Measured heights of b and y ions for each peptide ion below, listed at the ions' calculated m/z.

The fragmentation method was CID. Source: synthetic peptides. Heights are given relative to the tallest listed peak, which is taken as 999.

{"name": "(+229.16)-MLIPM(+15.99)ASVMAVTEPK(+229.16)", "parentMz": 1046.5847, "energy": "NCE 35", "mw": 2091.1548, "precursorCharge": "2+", "data": {"361.211": [185, "b1"], "376.276": [74, "y1"], "473.328": [629, "y2"], "474.295": [629, "b2"], "587.379": [999, "b3"], "602.371": [74, "y3"], "703.419": [222, "y4"], "704.872": [74, "y11^2"], "802.487": [111, "y5"], "873.524": [111, "y6"], "902.504": [37, "b6"], "989.536": [37, "b7"], "1004.565": [148, "y7"], "1088.604": [37, "b8"], "1103.633": [37, "y8"], "1190.665": [74, "y9"], "1219.645": [37, "b9"], "1261.702": [37, "y10"], "1290.682": [74, "b10"], "1389.751": [111, "b11"], "1490.798": [37, "b12"], "1505.791": [703, "y12"], "1618.875": [37, "y13"], "1619.841": [185, "b13"], "1731.959": [37, "y14"]}}

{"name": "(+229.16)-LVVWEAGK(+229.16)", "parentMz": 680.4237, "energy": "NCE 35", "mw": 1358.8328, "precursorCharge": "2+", "data": {"343.254": [678, "b1"], "376.276": [143, "y1"], "410.232": [12, "y5^2"], "433.297": [285, "y2"], "442.323": [773, "b2"], "459.766": [36, "y6^2"], "504.334": [654, "y3"], "509.300": [24, "y7^2"], "541.391": [880, "b3"], "633.377": [619, "y4"], "727.470": [274, "b4"], "819.456": [999, "y5"], "856.513": [428, "b5"], "918.525": [856, "y6"], "927.550": [190, "b6"], "984.572": [83, "b7"], "1017.593": [868, "y7"]}}

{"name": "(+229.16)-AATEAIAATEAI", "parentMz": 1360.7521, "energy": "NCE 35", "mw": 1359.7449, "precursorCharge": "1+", "data": {"473.292": [60, "b3"], "602.335": [350, "b4"], "673.372": [699, "b5"], "786.456": [919, "b6"], "857.493": [979, "b7"], "928.530": [999, "b8"], "1029.578": [420, "b9"], "1158.620": [689, "b10"], "1229.657": [909, "b11"]}}

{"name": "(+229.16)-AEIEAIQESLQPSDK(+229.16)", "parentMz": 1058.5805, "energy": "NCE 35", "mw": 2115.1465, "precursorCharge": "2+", "data": {"376.276": [300, "y1"], "430.250": [120, "b2"], "491.303": [30, "y2"], "543.334": [90, "b3"], "578.335": [40, "y3"], "672.377": [280, "b4"], "675.387": [999, "y4"], "743.414": [380, "b5"], "787.417": [70, "y12^2"], "803.446": [80, "y5"], "856.498": [370, "b6"], "916.530": [90, "y6"], "984.556": [210, "b7"], "1003.562": [270, "y7"], "1113.599": [250, "b8"], "1132.605": [120, "y8"], "1200.631": [120, "b9"], "1260.663": [150, "y9"], "1313.715": [60, "b10"], "1373.747": [90, "y10"], "1441.774": [500, "b11"], "1444.785": [120, "y11"], "1573.827": [50, "y12"], "1686.911": [30, "y13"], "1740.885": [80, "b14"], "1815.954": [10, "y14"]}}

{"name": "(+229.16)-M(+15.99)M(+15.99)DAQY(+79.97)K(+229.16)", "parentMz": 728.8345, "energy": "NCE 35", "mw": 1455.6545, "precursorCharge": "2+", "data": {"376.276": [60, "y1"], "377.206": [70, "b1"], "524.241": [50, "b2"], "540.735": [20, "y6^2"], "619.305": [130, "y2"], "639.268": [589, "b3"], "710.305": [240, "b4"], "818.401": [999, "y4"], "838.364": [30, "b5"], "933.428": [90, "y5"], "1080.463": [70, "y6"], "1081.393": [60, "b6"]}}

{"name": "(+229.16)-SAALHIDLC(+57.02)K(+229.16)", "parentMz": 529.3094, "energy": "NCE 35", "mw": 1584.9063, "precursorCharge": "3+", "data": {"268.657": [10, "y2^2"], "325.199": [60, "y3^2"], "355.213": [999, "b5^2"], "376.276": [470, "y1"], "382.712": [10, "y4^2"], "411.755": [320, "b6^2"], "439.254": [50, "y5^2"], "459.276": [70, "b3"], "469.269": [789, "b7^2"], "507.784": [130, "y6^2"], "536.306": [420, "y2"], "572.361": [480, "b4"], "605.826": [60, "b9^2"], "635.363": [20, "y9^2"], "649.390": [290, "y3"], "709.419": [160, "b5"], "764.417": [549, "y4"], "822.503": [220, "b6"], "877.501": [160, "y5"]}}

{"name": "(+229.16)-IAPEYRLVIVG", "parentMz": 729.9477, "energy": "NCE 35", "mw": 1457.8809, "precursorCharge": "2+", "data": {"288.192": [20, "y3"], "343.254": [210, "b1"], "387.260": [10, "y4"], "414.291": [180, "b2"], "480.279": [70, "b6^2"], "500.344": [20, "y5"], "511.344": [10, "b3"], "523.306": [10, "y9^2"], "536.821": [40, "b7^2"], "586.355": [210, "b8^2"], "640.387": [410, "b4"], "642.898": [689, "b9^2"], "656.445": [60, "y6"], "692.432": [999, "b10^2"], "803.450": [30, "b5"], "819.509": [440, "y7"], "948.551": [10, "y8"], "959.551": [10, "b6"], "1045.604": [290, "y9"], "1116.641": [280, "y10"], "1171.704": [40, "b8"], "1284.788": [40, "b9"]}}

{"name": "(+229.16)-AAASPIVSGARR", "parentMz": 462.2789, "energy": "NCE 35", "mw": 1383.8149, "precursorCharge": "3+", "data": {"166.114": [35, "y2^2"], "175.119": [648, "y1"], "201.632": [53, "y3^2"], "230.143": [316, "y4^2"], "273.659": [193, "y5^2"], "301.207": [105, "b1"], "323.193": [368, "y6^2"], "331.220": [88, "y2"], "372.244": [210, "b2"], "402.257": [158, "y3"], "428.262": [280, "y8^2"], "443.282": [613, "b3"], "471.778": [140, "y9^2"], "507.296": [245, "y10^2"], "530.314": [999, "b4"], "542.815": [316, "y11^2"], "546.311": [631, "y5"], "605.859": [806, "b11^2"], "627.366": [175, "b5"], "645.379": [350, "y6"], "740.450": [666, "b6"], "758.463": [53, "y7"], "839.519": [88, "b7"], "855.516": [35, "y8"], "926.551": [18, "b8"], "1054.609": [35, "b10"]}}

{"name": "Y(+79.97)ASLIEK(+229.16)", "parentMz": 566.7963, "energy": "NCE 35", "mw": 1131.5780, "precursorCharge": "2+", "data": {"315.074": [100, "b2"], "376.276": [360, "y1"], "402.106": [160, "b3"], "409.763": [100, "y5^2"], "445.281": [10, "y6^2"], "505.318": [999, "y2"], "515.190": [240, "b4"], "618.402": [539, "y3"], "628.274": [639, "b5"], "731.486": [140, "y4"], "757.317": [170, "b6"], "818.518": [110, "y5"]}}